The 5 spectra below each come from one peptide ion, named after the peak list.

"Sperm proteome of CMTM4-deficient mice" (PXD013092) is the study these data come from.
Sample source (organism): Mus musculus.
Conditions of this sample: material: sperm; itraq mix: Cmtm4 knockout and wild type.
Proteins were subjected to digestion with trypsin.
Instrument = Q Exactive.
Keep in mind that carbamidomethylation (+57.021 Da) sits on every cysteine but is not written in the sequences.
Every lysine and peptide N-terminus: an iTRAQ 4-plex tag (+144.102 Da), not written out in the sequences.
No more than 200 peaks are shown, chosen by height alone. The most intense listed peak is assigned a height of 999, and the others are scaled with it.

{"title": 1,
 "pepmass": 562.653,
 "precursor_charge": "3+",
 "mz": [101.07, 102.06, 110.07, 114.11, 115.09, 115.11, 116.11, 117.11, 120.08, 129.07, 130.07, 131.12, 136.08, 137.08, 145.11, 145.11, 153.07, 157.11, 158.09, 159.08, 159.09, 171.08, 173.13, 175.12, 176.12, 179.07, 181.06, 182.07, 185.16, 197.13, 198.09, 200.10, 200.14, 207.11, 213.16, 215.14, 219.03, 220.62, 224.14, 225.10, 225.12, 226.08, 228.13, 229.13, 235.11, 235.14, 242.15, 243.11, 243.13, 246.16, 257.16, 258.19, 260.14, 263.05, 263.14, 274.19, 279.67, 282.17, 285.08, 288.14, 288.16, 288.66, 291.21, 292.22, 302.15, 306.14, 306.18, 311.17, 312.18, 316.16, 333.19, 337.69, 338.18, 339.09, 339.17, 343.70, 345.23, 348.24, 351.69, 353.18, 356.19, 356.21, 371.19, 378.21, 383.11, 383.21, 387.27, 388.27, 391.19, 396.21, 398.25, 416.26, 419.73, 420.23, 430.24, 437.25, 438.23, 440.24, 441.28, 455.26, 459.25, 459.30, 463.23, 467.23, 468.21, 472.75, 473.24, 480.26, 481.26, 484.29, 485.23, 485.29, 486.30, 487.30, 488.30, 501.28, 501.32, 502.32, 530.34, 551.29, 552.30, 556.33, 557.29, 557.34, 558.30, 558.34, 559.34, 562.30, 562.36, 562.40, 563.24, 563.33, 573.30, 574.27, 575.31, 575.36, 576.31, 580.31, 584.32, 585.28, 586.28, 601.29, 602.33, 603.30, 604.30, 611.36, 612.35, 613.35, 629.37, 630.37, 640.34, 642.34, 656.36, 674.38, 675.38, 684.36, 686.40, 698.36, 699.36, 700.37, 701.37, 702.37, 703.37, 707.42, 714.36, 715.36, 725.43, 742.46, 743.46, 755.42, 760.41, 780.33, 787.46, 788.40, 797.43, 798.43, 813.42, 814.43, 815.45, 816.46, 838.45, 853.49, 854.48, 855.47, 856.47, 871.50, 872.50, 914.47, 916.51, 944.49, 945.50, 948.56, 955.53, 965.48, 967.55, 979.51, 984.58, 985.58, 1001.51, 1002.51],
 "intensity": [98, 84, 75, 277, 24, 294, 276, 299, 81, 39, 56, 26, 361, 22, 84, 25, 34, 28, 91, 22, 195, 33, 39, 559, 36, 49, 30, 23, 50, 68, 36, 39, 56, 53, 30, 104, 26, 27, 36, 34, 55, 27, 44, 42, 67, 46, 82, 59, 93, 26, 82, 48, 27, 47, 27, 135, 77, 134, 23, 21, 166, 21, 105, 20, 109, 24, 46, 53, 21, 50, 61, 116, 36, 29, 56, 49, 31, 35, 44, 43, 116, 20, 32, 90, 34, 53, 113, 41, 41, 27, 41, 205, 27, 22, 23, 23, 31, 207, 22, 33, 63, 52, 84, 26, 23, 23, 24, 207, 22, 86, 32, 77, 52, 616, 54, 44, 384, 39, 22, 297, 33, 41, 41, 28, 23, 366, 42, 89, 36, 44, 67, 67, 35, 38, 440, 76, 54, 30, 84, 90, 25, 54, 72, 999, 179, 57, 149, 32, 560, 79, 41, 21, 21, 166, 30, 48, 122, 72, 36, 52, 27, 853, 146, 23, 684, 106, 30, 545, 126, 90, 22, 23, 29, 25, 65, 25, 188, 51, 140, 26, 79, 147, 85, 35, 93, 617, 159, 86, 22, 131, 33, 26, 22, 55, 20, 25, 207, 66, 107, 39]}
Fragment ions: 175.12 = y_1 +R, 274.19 = y_2 +V, 387.27 = y_3 +I, 501.32 = y_4 +N, 629.37 = y_5 +Q, 742.46 = y_6 +L, 871.50 = y_7 +E, 984.58 = y_8 +I, 282.17 = b_1 +H, 383.21 = b_2 +T, 440.24 = b_3 +G, 220.62 = b_3^2, 603.30 = b_4 +Y, 302.15 = b_4^2, 702.37 = b_5 +V, 351.69 = b_5^2, 815.45 = b_6 +I, 944.49 = b_7 +E, 472.75 = b_7^2, 157.11 = y_1-18, 158.09 = y_1-17, 257.16 = y_2-17, 484.29 = y_4-17, 612.35 = y_5-17, 725.43 = y_6-17, 853.49 = y_7-18, 854.48 = y_7-17, 967.55 = y_8-17, 684.36 = b_5-18, 584.32 = b_9-18^2, 575.31 = a_4, 674.38 = a_5, 787.46 = a_6, 916.51 = a_7, 159.08 = TG internal, 185.16 = VI-28 internal, 200.14 = NI-28 internal, 213.16 = VI internal, 215.14 = IE-28 internal, 225.12 = IE-18 internal, 228.13 = NI internal, 235.14 = YV-28 internal, 242.15 = LQ internal, 243.11 = QN internal, 243.13 = IE internal, 263.14 = YV internal, 353.18 = ELQ-18 internal, 356.19 = LQN internal, 356.21 = IEL internal, 371.19 = ELQ internal, 455.26 = QNIV internal, 485.23 = ELQN internal, 101.07 = imm Q, 102.06 = imm E, 110.07 = imm H, 136.08 = imm Y, 145.11 = tag ion, 114.11 = reporter, 115.11 = reporter, 116.11 = reporter, 117.11 = reporter, 137.08 = imm Y+i, 176.12 = y_1+i, 502.32 = y_4+i, 576.31 = a_4+i, 604.30 = b_4+i, 613.35 = y_5-17+i, 630.37 = y_5+i, 675.38 = a_5+i, 703.37 = b_5+i, 743.46 = y_6+i, 816.46 = b_6+i, 872.50 = y_7+i, 945.50 = b_7+i, 985.58 = y_8+i
Top hit: HTGYVIELQNIVR
Confidence: firm, 99%
Share of listed intensity explained: 58%
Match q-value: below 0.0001
Residues the ladder does not order: none

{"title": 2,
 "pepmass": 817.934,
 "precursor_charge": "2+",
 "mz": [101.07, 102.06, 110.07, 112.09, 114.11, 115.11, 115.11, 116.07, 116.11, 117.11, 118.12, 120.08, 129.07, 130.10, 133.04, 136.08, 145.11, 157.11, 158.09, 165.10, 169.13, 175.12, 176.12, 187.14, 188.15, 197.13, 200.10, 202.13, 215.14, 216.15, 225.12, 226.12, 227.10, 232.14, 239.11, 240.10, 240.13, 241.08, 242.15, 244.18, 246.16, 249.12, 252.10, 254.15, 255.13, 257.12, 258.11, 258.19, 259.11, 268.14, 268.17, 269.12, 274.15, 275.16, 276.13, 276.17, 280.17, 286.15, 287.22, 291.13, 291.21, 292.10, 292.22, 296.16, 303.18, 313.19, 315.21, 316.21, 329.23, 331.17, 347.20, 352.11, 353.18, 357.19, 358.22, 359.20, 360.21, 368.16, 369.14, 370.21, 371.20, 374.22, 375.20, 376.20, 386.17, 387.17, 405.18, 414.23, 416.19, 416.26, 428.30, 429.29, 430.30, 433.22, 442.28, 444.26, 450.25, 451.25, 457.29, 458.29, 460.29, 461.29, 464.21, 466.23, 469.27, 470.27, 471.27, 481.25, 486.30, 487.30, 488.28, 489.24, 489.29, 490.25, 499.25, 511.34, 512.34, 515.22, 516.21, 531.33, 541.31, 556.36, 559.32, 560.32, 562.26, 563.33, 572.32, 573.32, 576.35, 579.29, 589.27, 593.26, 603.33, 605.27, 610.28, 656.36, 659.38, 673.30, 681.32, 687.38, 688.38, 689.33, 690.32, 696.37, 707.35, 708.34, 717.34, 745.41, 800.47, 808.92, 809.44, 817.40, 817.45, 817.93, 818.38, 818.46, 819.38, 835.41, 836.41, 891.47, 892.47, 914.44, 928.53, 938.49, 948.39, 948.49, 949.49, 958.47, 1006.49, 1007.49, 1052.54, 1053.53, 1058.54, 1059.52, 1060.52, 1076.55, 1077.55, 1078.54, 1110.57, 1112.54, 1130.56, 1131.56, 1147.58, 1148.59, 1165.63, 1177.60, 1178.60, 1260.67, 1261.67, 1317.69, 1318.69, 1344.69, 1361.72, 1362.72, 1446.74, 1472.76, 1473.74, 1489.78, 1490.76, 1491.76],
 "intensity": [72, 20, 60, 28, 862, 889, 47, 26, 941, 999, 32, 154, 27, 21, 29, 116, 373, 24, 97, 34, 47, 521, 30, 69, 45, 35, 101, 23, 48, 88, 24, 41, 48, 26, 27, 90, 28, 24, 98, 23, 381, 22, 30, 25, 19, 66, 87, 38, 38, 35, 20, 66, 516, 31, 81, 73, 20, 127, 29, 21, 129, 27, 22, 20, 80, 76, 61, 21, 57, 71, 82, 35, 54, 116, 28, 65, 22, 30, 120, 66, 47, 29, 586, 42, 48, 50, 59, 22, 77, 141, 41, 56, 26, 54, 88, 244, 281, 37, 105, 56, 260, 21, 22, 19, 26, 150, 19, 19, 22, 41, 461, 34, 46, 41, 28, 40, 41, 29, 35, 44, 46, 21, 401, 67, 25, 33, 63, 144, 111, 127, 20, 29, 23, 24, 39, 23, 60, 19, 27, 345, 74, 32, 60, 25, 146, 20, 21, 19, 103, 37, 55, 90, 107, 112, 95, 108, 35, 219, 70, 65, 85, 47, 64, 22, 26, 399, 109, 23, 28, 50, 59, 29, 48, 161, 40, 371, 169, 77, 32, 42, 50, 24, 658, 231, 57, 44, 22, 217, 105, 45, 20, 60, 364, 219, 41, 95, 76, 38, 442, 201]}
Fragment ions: 175.12 = y_1 +R, 303.18 = y_2 +Q, 450.25 = y_3 +F, 579.29 = y_4 +E, 707.35 = y_5 +Q, 835.41 = y_6 +Q, 948.49 = y_7 +L, 1076.55 = y_8 +Q, 1147.58 = y_9 +A, 1260.67 = y_10 +L, 1361.72 = y_11 +T, 274.15 = b_1 +E, 375.20 = b_2 +T, 488.28 = b_3 +L, 559.32 = b_4 +A, 687.38 = b_5 +Q, 800.47 = b_6 +L, 928.53 = b_7 +Q, 157.11 = y_1-18, 158.09 = y_1-17, 286.15 = y_2-17, 433.22 = y_3-17, 562.26 = y_4-17, 689.33 = y_5-18, 690.32 = y_5-17, 1058.54 = y_8-18, 1059.52 = y_8-17, 1130.56 = y_9-17, 1344.69 = y_11-17, 357.19 = b_2-18, 470.27 = b_3-18, 541.31 = b_4-18, 246.16 = a_1, 347.20 = a_2, 460.29 = a_3, 531.33 = a_4, 659.38 = a_5, 808.92 = prec-18^2, 817.93 = prec^2, 187.14 = TL-28 internal, 197.13 = TL-18 internal, 200.10 = AQ internal, 215.14 = TL internal, 240.10 = QE-18 internal, 242.15 = QL internal, 257.12 = QQ internal, 258.11 = QE internal, 276.13 = FQ internal, 313.19 = LAQ internal, 368.16 = QQE-18 internal, 370.21 = QLQ internal, 386.17 = QQE internal, 387.17 = QEF-18 internal, 405.18 = QEF internal, 414.23 = TLAQ internal, 499.25 = LQQE internal, 101.07 = imm Q, 102.06 = imm E, 112.09 = imm R-17, 120.08 = imm F, 145.11 = tag ion, 114.11 = reporter, 115.11 = reporter, 115.11 = reporter, 116.11 = reporter, 117.11 = reporter, 118.12 = reporter+i, 176.12 = y_1+i, 275.16 = b_1+i, 376.20 = b_2+i, 451.25 = y_3+i, 461.29 = a_3+i, 471.27 = b_3-18+i, 489.29 = b_3+i, 560.32 = b_4+i, 688.38 = b_5+i, 708.34 = y_5+i, 836.41 = y_6+i, 949.49 = y_7+i, 1060.52 = y_8-17+i, 1077.55 = y_8+i, 1131.56 = y_9-17+i, 1148.59 = y_9+i, 1261.67 = y_10+i, 1362.72 = y_11+i
Top hit: ETLAQLQQEFQR
Confidence: firm, 99%
Share of listed intensity explained: 71%
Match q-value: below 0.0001
Residues the ladder does not order: none

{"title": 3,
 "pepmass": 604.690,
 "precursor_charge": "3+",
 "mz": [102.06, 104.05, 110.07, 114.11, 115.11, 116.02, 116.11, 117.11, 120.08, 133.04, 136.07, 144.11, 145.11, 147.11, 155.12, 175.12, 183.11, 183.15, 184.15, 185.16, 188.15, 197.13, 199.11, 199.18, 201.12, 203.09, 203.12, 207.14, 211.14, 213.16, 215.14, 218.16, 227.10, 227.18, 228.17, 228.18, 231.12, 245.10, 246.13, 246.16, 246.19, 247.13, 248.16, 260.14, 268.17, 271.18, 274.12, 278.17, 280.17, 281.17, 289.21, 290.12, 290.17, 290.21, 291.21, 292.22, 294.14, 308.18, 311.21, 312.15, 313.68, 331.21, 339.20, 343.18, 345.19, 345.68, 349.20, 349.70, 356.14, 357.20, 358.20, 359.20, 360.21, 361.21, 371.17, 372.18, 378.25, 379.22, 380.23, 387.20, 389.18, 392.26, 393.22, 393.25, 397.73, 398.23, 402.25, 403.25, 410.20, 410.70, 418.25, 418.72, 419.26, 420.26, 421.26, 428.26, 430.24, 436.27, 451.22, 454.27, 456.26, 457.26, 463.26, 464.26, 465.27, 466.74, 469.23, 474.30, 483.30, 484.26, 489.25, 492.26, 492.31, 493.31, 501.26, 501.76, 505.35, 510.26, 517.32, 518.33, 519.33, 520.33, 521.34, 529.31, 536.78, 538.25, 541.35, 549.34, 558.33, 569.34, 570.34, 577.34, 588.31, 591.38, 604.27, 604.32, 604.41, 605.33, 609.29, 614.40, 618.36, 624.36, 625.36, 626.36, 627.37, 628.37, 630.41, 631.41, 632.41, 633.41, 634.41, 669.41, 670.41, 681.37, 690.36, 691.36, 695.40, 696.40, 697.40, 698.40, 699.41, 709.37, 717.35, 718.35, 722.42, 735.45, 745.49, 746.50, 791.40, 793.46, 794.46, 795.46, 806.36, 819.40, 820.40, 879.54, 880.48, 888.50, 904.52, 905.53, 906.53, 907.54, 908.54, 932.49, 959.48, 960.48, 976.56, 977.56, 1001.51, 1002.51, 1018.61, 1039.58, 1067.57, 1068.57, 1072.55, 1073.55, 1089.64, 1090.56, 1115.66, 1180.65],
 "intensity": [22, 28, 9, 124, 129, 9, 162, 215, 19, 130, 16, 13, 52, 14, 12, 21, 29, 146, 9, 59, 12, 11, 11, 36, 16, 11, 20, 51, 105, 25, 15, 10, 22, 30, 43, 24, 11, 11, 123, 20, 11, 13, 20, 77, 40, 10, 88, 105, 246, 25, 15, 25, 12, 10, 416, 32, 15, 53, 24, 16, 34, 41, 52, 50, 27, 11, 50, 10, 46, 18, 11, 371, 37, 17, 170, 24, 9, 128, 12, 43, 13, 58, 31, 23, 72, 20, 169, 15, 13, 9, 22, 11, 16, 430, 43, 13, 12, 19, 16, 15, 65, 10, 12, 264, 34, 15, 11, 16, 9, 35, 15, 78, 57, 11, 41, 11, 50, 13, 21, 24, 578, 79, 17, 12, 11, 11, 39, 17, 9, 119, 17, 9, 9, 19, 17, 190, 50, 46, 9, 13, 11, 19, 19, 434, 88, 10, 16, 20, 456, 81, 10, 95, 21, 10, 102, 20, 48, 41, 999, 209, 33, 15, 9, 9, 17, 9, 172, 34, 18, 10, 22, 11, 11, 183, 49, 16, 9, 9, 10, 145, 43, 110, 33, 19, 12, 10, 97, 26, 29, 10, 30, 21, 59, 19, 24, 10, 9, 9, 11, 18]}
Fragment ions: 291.21 = y_1 +K, 420.26 = y_2 +E, 519.33 = y_3 +V, 632.41 = y_4 +I, 745.49 = y_5 +I, 905.53 = y_6 +C, 1018.61 = y_7 +L, 1115.66 = y_8 +P, 558.33 = y_8^2, 260.14 = b_1 +D, 359.20 = b_2 +V, 456.26 = b_3 +P, 569.34 = b_4 +L, 626.36 = b_5 +G, 697.40 = b_6 +A, 794.46 = b_7 +P, 907.54 = b_8 +L, 1067.57 = b_9 +C, 1180.65 = b_10 +I, 402.25 = y_2-18, 614.40 = y_4-18, 888.50 = y_6-17, 331.21 = a_2, 428.26 = a_3, 541.35 = a_4, 669.41 = a_6, 879.54 = a_8, 1039.58 = a_9, 906.53 = prec^2, 183.15 = PL-28 internal, 185.16 = IV-28 internal, 197.13 = VP internal, 199.18 = II-28 internal, 211.14 = PL internal, 213.16 = IV internal, 227.18 = II internal, 246.13 = LC-28 internal, 268.17 = PLG internal, 274.12 = LC internal, 339.20 = PLGA internal, 371.17 = PLC internal, 387.20 = LCI internal, 484.26 = PLCI internal, 549.34 = PLGAPL internal, 102.06 = imm E, 133.04 = imm C(cam), 145.11 = tag ion, 114.11 = reporter, 115.11 = reporter, 116.11 = reporter, 117.11 = reporter, 184.15 = PL-28 internal+i, 247.13 = LC-28 internal+i, 292.22 = y_1+i, 360.21 = b_2+i, 361.21 = b_2+2i, 372.18 = PLC internal+i, 403.25 = y_2-18+i, 421.26 = y_2+i, 457.26 = b_3+i, 520.33 = y_3+i, 570.34 = b_4+i, 627.37 = b_5+i, 628.37 = b_5+2i, 633.41 = y_4+i, 634.41 = y_4+2i, 670.41 = a_6+i, 698.40 = b_6+i, 699.41 = b_6+2i, 746.50 = y_5+i, 795.46 = b_7+i, 908.54 = b_8+i, 1068.57 = b_9+i
Top hit: DVPLGAPLCIIVEK
Confidence: firm, 99%
Share of listed intensity explained: 67%
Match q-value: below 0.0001
Residues the ladder does not order: none

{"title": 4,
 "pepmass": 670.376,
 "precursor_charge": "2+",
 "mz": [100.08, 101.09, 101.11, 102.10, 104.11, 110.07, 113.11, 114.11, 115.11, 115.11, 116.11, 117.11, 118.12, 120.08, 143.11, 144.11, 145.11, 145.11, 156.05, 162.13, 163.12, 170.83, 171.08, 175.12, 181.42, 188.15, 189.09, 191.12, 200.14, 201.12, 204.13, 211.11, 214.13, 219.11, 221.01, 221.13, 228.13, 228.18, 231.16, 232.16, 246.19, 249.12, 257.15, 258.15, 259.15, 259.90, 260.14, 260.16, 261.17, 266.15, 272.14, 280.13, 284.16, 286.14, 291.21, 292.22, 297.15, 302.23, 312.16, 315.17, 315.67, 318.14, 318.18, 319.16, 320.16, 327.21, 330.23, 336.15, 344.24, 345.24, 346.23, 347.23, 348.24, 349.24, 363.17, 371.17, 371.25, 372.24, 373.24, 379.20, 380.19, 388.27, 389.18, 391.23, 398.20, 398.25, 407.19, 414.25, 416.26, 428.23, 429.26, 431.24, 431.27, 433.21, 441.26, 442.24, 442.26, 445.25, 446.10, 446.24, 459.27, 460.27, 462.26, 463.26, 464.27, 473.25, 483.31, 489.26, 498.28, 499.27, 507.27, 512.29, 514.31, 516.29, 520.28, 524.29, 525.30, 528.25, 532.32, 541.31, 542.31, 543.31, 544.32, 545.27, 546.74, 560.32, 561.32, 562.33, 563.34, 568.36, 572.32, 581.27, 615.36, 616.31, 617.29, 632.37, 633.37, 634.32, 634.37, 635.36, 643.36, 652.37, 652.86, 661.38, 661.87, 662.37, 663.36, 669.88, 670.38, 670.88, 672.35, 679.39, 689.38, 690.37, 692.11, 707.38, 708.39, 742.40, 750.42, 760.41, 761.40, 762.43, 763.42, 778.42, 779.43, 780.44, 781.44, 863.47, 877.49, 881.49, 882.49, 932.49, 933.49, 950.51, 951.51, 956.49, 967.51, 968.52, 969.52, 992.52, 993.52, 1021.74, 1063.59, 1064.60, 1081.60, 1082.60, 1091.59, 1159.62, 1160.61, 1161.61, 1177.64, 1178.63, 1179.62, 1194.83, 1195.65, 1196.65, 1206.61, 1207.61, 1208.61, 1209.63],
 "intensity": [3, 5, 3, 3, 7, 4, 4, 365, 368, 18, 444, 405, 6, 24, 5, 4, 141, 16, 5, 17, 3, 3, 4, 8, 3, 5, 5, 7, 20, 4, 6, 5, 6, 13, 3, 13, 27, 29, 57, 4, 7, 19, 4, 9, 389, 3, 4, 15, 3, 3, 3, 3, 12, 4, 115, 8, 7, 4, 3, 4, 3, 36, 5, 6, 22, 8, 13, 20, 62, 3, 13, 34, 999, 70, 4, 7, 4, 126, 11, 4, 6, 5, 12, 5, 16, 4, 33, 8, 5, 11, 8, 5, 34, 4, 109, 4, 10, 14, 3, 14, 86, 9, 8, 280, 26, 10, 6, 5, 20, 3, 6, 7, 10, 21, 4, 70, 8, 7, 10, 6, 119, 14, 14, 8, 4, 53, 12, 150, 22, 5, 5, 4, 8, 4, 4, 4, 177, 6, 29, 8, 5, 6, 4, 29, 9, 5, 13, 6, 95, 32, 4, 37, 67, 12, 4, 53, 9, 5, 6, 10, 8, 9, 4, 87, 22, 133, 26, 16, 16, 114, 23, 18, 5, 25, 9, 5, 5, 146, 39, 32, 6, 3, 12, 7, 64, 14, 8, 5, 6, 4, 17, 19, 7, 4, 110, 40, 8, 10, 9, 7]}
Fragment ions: 291.21 = y_1 +K, 348.24 = y_2 +G, 463.26 = y_3 +D, 562.33 = y_4 +V, 633.37 = y_5 +A, 780.44 = y_6 +F, 881.49 = y_7 +T, 968.52 = y_8 +S, 1081.60 = y_9 +L, 541.31 = y_9^2, 259.15 = b_1 +N, 372.24 = b_2 +L, 459.27 = b_3 +S, 560.32 = b_4 +T, 707.38 = b_5 +F, 778.42 = b_6 +A, 877.49 = b_7 +V, 992.52 = b_8 +D, 330.23 = y_2-18, 445.25 = y_3-18, 446.24 = y_3-17, 544.32 = y_4-18, 615.36 = y_5-18, 762.43 = y_6-18, 863.47 = y_7-18, 950.51 = y_8-18, 1063.59 = y_9-18, 441.26 = b_3-18, 442.24 = b_3-17, 542.31 = b_4-18, 689.38 = b_5-18, 760.41 = b_6-18, 761.40 = b_6-17, 231.16 = a_1, 344.24 = a_2, 431.27 = a_3, 532.32 = a_4, 679.39 = a_5, 750.42 = a_6, 661.38 = prec-18^2, 661.87 = prec-17^2, 670.38 = prec^2, 171.08 = ST-18 internal, 189.09 = ST internal, 191.12 = FA-28 internal, 201.12 = LS internal, 219.11 = FA internal, 221.13 = TF-28 internal, 249.12 = TF internal, 286.14 = AVD internal, 318.14 = STF-18 internal, 318.18 = FAV internal, 320.16 = TFA internal, 336.15 = STF internal, 407.19 = STFA internal, 433.21 = FAVD internal, 120.08 = imm F, 145.11 = tag ion, 114.11 = reporter, 115.11 = reporter, 115.11 = reporter, 116.11 = reporter, 117.11 = reporter, 118.12 = reporter+i, 232.16 = a_1+i, 260.16 = b_1+i, 292.22 = y_1+i, 345.24 = a_2+i, 349.24 = y_2+i, 373.24 = b_2+i, 442.26 = b_3-18+i, 460.27 = b_3+i, 464.27 = y_3+i, 543.31 = b_4-18+i, 561.32 = b_4+i, 563.34 = y_4+i, 634.37 = y_5+i, 662.37 = prec-17^2+i, 670.88 = prec^2+i, 690.37 = b_5-18+i, 708.39 = b_5+i, 779.43 = b_6+i, 781.44 = y_6+i, 882.49 = y_7+i, 951.51 = y_8-18+i, 969.52 = y_8+i, 993.52 = b_8+i, 1064.60 = y_9-18+i, 1082.60 = y_9+i
Top hit: NLSTFAVDGK
Confidence: firm, 99%
Share of listed intensity explained: 86%
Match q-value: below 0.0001
Residues the ladder does not order: none

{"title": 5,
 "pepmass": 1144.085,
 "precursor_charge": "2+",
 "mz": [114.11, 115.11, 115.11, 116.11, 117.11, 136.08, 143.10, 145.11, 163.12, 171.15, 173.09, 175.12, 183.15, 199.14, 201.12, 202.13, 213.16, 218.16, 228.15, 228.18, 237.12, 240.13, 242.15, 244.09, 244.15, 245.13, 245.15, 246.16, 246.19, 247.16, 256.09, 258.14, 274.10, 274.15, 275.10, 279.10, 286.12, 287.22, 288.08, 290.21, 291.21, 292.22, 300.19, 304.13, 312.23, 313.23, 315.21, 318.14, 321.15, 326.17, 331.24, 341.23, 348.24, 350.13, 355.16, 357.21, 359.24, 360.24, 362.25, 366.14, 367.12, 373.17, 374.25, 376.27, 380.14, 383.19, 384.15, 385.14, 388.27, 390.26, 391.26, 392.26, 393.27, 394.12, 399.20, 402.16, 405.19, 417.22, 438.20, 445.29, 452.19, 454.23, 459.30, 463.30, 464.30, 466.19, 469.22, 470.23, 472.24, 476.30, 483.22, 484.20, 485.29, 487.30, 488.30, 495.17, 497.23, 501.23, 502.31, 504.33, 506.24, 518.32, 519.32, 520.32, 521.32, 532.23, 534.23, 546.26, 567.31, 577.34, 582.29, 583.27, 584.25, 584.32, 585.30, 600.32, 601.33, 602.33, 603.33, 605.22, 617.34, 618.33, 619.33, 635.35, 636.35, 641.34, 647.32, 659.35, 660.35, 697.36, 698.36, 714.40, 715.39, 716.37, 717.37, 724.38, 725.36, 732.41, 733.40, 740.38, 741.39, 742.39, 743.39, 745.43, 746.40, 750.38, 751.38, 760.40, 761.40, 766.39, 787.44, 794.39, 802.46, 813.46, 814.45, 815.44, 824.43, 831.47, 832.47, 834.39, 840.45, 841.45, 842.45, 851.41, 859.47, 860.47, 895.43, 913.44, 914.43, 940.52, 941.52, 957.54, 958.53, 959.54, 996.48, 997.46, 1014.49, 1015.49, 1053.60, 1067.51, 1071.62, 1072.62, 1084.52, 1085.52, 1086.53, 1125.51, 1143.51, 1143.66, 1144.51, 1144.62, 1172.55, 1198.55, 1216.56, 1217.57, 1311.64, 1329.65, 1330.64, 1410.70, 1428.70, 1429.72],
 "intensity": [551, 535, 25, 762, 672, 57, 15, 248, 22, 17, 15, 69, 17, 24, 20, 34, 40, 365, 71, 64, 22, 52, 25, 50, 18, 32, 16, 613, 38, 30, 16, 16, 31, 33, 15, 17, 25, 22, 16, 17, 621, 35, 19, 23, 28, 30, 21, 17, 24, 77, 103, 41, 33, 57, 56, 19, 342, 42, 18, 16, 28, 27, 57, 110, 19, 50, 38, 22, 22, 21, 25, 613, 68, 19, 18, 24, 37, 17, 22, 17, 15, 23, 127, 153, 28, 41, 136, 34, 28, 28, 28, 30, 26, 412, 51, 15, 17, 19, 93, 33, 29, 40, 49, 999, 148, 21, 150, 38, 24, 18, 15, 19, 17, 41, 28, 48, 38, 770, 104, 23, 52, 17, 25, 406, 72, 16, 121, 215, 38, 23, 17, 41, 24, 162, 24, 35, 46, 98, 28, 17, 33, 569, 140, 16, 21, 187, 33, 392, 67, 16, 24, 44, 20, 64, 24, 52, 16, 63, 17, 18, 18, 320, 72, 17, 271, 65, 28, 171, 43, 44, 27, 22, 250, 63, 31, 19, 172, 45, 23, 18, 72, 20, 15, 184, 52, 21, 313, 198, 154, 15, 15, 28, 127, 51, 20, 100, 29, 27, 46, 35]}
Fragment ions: 291.21 = y_1 +K, 392.26 = y_2 +T, 463.30 = y_3 +A, 520.32 = y_4 +G, 635.35 = y_5 +D, 750.38 = y_6 +D, 913.44 = y_7 +Y, 1014.49 = y_8 +T, 1085.52 = y_9 +A, 1216.56 = y_10 +M, 1329.65 = y_11 +L, 246.16 = b_1 +T, 359.24 = b_2 +I, 487.30 = b_3 +Q, 602.33 = b_4 +D, 659.35 = b_5 +G, 760.40 = b_6 +T, 859.47 = b_7 +V, 958.53 = b_8 +V, 1071.62 = b_9 +L, 374.25 = y_2-18, 445.29 = y_3-18, 502.31 = y_4-18, 617.34 = y_5-18, 618.33 = y_5-17, 895.43 = y_7-18, 996.48 = y_8-18, 997.46 = y_8-17, 1067.51 = y_9-18, 1198.55 = y_10-18, 1311.64 = y_11-18, 1410.70 = y_12-18, 341.23 = b_2-18, 584.32 = b_4-18, 585.30 = b_4-17, 641.34 = b_5-18, 742.39 = b_6-18, 841.45 = b_7-18, 940.52 = b_8-18, 1053.60 = b_9-18, 218.16 = a_1, 331.24 = a_2, 459.30 = a_3, 831.47 = a_7, 171.15 = VV-28 internal, 173.09 = AT internal, 199.14 = VV internal, 201.12 = TV internal, 213.16 = VL internal, 240.13 = GTV-18 internal, 242.15 = IQ internal, 244.09 = QD internal, 245.13 = LM internal, 256.09 = DGT-18 internal, 258.14 = GTV internal, 274.10 = DGT internal, 279.10 = YD internal, 286.12 = MAT-18 internal, 288.08 = DDG internal, 300.19 = TVV internal, 304.13 = MAT internal, 312.23 = VVL internal, 357.21 = GTVV internal, 373.17 = DGTV internal, 380.14 = TYD internal, 394.12 = YDD internal, 402.16 = QDGT internal, 417.22 = LMAT internal, 495.17 = TYDD internal, 136.08 = imm Y, 145.11 = tag ion, 114.11 = reporter, 115.11 = reporter, 115.11 = reporter, 116.11 = reporter, 117.11 = reporter, 247.16 = b_1+i, 292.22 = y_1+i, 360.24 = b_2+i, 393.27 = y_2+i, 464.30 = y_3+i, 488.30 = b_3+i, 521.32 = y_4+i, 603.33 = b_4+i, 636.35 = y_5+i, 660.35 = b_5+i, 743.39 = b_6-18+i, 751.38 = y_6+i, 761.40 = b_6+i, 832.47 = a_7+i, 842.45 = b_7-18+i, 860.47 = b_7+i, 941.52 = b_8-18+i, 959.54 = b_8+i, 1015.49 = y_8+i, 1072.62 = b_9+i, 1086.53 = y_9+i, 1217.57 = y_10+i, 1330.64 = y_11+i
Top hit: TIQDGTVVLMATYDDGATK
Confidence: firm, 99%
Share of listed intensity explained: 77%
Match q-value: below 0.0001
Residues the ladder does not order: none